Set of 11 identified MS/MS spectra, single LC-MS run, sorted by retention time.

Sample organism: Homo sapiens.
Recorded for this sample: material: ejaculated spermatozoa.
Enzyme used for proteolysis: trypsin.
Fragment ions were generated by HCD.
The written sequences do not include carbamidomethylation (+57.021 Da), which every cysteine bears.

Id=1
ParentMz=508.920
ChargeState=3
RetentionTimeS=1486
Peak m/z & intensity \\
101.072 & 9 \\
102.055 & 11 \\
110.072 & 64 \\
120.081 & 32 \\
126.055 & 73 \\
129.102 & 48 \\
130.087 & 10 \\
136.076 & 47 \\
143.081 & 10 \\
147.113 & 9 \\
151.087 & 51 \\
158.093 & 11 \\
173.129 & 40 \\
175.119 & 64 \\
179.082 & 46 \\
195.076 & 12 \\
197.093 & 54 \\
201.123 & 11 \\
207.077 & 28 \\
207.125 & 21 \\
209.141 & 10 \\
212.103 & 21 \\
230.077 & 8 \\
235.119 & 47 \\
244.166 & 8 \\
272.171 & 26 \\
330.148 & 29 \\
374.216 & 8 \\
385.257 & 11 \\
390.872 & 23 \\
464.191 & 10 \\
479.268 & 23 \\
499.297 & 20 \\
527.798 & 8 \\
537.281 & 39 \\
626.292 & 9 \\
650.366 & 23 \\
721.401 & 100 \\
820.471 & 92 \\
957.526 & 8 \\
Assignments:
mz,ion
175.119,y1 +R
374.216,y3 +QA
537.281,y4 +Y
650.366,y5 +L
721.401,y6 +A
820.471,y7 +V
957.526,y8 +H
479.268,y8++
527.798,y9++ +P
158.093,y1-NH3
143.081,a1
207.125,internal PH-CO
212.103,internal NP
230.077,internal DN
235.119,internal PH
464.191,internal DNPH
101.072,imm. Q
110.072,imm. H
136.076,imm. Y
Likeliest peptide: [+42.0106]-QADNPHVALYQAR, probability 0.90

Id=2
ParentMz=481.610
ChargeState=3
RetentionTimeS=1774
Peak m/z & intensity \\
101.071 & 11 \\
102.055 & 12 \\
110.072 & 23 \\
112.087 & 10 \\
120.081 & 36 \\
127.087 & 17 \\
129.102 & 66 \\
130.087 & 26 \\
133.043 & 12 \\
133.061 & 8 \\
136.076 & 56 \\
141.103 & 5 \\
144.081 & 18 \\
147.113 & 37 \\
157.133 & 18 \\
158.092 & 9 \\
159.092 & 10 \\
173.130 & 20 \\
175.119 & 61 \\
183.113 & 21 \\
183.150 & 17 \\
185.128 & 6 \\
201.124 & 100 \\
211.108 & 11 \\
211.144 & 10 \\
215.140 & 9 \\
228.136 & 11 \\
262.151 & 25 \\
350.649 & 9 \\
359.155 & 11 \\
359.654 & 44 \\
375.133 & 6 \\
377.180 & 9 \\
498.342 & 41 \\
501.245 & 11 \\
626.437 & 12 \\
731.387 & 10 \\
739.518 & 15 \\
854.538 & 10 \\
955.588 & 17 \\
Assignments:
mz,ion
175.119,y1 +R
498.342,y4 +PIL
626.437,y5 +K
739.518,y6 +I
854.538,y7 +D
955.588,y8 +T
228.136,b2 +[+43.0058]-IA
158.092,y1-NH3
129.102,a1
102.055,imm. E
112.087,imm. R-NH3
Likeliest peptide: [+43.0058]-IAEMTDIKPILR, probability 0.90

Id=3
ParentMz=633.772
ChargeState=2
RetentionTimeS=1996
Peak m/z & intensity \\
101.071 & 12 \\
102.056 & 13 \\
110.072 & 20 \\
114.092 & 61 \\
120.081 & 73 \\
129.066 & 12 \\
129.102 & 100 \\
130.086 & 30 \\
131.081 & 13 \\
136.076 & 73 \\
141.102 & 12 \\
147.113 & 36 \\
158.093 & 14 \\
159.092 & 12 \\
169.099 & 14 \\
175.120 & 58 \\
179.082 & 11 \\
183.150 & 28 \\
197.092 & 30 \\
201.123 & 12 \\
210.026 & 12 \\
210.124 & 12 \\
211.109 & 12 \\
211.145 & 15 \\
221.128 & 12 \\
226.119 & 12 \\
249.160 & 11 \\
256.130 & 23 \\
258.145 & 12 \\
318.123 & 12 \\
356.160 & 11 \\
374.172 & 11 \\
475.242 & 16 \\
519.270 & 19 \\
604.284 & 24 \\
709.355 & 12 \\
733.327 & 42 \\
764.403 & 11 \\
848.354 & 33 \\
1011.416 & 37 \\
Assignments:
mz,ion
175.120,y1 +R
475.242,y3 +NW
604.284,y4 +E
733.327,y5 +E
848.354,y6 +D
1011.416,y7 +Y
256.130,b2 +[+42.0106]-VN
158.093,y1-NH3
114.092,a1
102.056,imm. E
136.076,imm. Y
159.092,imm. W
Likeliest peptide: [+42.0106]-VNYDEENWR, probability 0.99

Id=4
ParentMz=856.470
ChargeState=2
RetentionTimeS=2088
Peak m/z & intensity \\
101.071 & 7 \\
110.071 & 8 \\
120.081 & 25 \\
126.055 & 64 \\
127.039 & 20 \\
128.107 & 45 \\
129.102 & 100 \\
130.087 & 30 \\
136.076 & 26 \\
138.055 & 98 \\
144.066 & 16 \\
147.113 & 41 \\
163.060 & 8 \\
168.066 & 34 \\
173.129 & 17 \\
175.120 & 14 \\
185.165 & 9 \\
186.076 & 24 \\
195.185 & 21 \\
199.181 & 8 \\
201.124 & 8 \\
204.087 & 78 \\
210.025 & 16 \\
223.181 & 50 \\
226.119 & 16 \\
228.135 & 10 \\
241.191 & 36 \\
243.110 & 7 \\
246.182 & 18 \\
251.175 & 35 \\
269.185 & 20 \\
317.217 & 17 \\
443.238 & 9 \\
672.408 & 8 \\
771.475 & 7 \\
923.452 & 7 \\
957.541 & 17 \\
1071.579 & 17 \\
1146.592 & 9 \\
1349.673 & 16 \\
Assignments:
mz,ion
147.113,y1 +K
246.182,y2 +V
317.217,y3 +A
672.408,y6 +QNL
771.475,y7 +V
957.541,y9 +GE
1071.579,y10 +N
269.185,b2 +[+42.0106]-LL
129.102,y1-H2O
130.087,y1-NH3
251.175,b2-H2O
923.452,b8-H2O
128.107,a1
241.191,a2
101.071,imm. Q
Likeliest peptide: [+42.0106]-LLEDKNGEVQNLAVK, probability 0.90

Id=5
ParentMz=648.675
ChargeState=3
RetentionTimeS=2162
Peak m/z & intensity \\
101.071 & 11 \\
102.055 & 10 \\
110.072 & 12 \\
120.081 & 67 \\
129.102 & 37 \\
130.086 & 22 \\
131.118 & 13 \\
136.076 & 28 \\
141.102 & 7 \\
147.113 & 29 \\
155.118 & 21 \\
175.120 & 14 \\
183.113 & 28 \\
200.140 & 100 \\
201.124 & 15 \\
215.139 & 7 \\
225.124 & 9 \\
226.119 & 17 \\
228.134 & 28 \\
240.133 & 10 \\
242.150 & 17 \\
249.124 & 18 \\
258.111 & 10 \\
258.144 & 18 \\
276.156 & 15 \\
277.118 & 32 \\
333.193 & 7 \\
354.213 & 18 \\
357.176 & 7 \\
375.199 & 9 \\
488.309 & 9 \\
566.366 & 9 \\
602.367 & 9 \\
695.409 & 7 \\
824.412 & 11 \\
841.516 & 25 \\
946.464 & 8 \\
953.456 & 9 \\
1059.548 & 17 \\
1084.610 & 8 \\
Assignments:
mz,ion
147.113,y1 +K
276.156,y2 +E
488.309,y4 +LV
841.516,y7 +PQK
1084.610,y9 +NE
228.134,b2 +NL
129.102,y1-H2O
130.086,y1-NH3
258.144,y2-H2O
200.140,a2
226.119,internal PQ
249.124,internal FE-CO
258.111,internal QE
277.118,internal FE
354.213,internal PQK
357.176,internal EVQ
566.366,internal PQKLV
695.409,internal PQKLVE
101.071,imm. Q
102.055,imm. E
120.081,imm. F
Likeliest peptide: NLFEVQENEPQKLVEK, probability 0.90

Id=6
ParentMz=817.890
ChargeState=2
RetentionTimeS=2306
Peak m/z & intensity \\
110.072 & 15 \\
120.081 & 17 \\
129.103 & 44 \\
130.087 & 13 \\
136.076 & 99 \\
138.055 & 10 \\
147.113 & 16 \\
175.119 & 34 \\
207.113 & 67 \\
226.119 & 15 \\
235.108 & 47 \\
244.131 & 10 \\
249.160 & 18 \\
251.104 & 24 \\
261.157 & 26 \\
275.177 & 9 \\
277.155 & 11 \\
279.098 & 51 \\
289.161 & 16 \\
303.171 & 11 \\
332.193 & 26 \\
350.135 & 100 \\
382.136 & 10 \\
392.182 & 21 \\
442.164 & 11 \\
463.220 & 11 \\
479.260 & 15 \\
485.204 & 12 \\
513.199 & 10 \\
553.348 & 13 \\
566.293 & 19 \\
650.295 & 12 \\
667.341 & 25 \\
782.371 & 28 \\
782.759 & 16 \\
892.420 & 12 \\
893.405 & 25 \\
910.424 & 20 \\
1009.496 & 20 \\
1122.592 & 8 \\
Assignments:
mz,ion
147.113,y1 +K
261.157,y2 +N
332.193,y3 +A
479.260,y4 +F
566.293,y5 +S
667.341,y6 +T
782.371,y7 +N[+0.9840]
910.424,y8 +Q
1009.496,y9 +V
235.108,b2 +AY
350.135,b3 +D
513.199,b4 +Y
129.103,y1-H2O
130.087,y1-NH3
244.131,y2-NH3
892.420,y8-H2O
893.405,y8-NH3
207.113,a2
485.204,a4
249.160,internal YL-CO
251.104,internal YD-CO
277.155,internal YL
279.098,internal YD
392.182,internal DYL
442.164,internal YDY
120.081,imm. F
136.076,imm. Y
Likeliest peptide: AYDYLVQN[+0.9840]TSFANK, probability 0.98

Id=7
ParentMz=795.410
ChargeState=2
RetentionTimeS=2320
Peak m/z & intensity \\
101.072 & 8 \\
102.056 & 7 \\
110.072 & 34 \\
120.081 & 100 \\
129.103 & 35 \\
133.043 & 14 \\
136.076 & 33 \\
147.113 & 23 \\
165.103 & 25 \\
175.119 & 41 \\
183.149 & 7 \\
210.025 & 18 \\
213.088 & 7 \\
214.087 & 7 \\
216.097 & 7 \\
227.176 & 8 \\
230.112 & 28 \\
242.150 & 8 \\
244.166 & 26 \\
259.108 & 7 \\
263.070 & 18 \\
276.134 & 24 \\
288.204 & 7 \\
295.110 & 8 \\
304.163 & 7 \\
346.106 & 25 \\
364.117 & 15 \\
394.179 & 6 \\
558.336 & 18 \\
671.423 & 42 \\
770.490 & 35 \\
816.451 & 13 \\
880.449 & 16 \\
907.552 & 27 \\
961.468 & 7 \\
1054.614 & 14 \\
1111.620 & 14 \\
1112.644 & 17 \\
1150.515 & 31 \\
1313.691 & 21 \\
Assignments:
mz,ion
175.119,y1 +R
288.204,y2 +L
558.336,y5 +NGV
671.423,y6 +I
770.490,y7 +V
907.552,y8 +H
1054.614,y9 +F
1313.691,y12 +SGD
276.134,b2 +FQ
259.108,b2-NH3
216.097,internal QS
101.072,imm. Q
110.072,imm. H
120.081,imm. F
Likeliest peptide: FQSGDFHVINGVLR as its M+1 isotope, probability 0.90

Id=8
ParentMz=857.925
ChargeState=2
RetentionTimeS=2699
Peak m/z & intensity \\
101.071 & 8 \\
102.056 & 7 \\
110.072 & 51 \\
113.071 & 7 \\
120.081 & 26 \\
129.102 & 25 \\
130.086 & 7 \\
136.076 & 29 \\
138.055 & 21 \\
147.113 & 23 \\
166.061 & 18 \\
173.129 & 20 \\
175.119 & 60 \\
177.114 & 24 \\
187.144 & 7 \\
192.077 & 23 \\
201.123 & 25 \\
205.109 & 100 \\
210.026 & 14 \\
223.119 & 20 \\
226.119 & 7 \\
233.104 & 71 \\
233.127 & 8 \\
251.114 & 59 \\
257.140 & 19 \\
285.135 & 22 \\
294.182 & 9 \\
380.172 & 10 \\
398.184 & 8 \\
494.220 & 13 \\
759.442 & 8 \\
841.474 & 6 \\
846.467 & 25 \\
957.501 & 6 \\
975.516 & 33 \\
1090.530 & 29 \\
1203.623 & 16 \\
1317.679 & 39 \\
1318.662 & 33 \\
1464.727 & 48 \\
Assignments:
mz,ion
175.119,y1 +R
759.442,y7
846.467,y8 +S
975.516,y9 +E
1090.530,y10 +D
1203.623,y11 +L
1317.679,y12 +N
1464.727,y13 +F
251.114,b2 +[+42.0106]-AH
398.184,b3 +F
957.501,y9-H2O
233.104,b2-H2O
380.172,b3-H2O
494.220,b4-H2O
223.119,a2
173.129,internal LS-CO
201.123,internal LS
257.140,internal HF-CO
285.135,internal HF
102.056,imm. E
110.072,imm. H
120.081,imm. F
Likeliest peptide: [+42.0106]-AHFNLDESGVLSLDR, probability 0.99

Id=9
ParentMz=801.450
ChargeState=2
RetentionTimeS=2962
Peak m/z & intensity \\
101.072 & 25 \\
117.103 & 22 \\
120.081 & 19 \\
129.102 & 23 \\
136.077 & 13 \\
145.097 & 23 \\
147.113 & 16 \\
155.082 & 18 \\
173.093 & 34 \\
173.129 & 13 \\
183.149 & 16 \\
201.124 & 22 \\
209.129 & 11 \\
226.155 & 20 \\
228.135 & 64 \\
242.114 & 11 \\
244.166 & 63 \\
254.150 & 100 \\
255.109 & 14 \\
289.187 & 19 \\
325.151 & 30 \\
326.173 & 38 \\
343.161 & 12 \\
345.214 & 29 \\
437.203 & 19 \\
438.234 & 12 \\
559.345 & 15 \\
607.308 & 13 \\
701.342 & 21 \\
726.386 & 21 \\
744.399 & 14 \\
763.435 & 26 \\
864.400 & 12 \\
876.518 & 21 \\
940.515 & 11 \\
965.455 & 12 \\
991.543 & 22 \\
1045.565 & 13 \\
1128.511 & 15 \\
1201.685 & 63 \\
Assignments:
mz,ion
147.113,y1 +K
244.166,y2 +P
345.214,y3 +T
559.345,y5 +TI
763.435,y7 +GF
876.518,y8 +L
991.543,y9 +D
1201.685,y11 +PL
173.093,b2 +AT
129.102,y1-H2O
226.155,y2-H2O
155.082,b2-H2O
254.150,b3-H2O
145.097,a2
173.129,internal TV-CO
201.124,internal TV
228.135,internal VQ
326.173,internal PLD
101.072,imm. Q
120.081,imm. F
Likeliest peptide: ATVQPLDLGFTITPK as its M+1 isotope, probability 0.90

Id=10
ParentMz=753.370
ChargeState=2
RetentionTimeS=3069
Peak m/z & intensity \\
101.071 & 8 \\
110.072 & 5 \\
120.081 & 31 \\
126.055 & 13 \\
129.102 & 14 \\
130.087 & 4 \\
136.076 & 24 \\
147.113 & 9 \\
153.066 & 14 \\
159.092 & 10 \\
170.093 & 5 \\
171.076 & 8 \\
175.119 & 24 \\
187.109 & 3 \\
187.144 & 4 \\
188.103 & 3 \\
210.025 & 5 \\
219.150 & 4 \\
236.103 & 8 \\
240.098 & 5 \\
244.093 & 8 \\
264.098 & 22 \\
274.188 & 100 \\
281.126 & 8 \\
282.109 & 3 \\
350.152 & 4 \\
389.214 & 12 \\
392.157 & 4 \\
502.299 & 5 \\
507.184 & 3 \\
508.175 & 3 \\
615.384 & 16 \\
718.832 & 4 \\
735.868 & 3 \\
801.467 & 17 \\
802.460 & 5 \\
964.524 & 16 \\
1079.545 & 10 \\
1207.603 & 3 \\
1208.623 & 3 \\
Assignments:
mz,ion
175.119,y1 +R
274.188,y2 +V
389.214,y3 +D
502.299,y4 +I
615.384,y5 +L
801.467,y6 +W
964.524,y7 +Y
1079.545,y8 +D
1207.603,y9 +Q
171.076,b1 +[+42.0106]-Q
281.126,b2-H2O
282.109,b2-NH3
244.093,internal QD
350.152,internal YW
101.071,imm. Q
136.076,imm. Y
159.092,imm. W
Likeliest peptide: [+42.0106]-QQQDYWLIDVR, probability 0.99

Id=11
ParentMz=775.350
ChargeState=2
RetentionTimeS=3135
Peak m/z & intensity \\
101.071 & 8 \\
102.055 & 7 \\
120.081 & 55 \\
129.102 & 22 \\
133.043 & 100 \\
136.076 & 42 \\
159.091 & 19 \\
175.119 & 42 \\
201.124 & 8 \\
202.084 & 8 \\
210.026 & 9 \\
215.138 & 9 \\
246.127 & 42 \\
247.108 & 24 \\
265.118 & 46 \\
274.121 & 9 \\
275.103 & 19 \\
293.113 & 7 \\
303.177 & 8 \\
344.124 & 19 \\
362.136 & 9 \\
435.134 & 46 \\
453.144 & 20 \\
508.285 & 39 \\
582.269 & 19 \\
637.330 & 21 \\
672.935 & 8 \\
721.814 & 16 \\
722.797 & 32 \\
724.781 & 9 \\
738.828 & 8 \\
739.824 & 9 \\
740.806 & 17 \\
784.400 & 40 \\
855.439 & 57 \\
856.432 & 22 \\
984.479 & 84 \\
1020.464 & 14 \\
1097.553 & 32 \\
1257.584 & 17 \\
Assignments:
mz,ion
175.119,y1 +R
508.285,y4 +SFV
637.330,y5 +E
784.400,y6 +F
855.439,y7 +A
984.479,y8 +Q[+0.9840]
1097.553,y9 +I
1257.584,y10 +C
293.113,b2 +EY
453.144,b3 +C
275.103,b2-H2O
435.134,b3-H2O
102.055,a1
265.118,a2
246.127,internal CI-CO
274.121,internal CI
120.081,imm. F
133.043,imm. C(cam)
136.076,imm. Y
Likeliest peptide: EYCIQ[+0.9840]AFESFVR, probability 0.99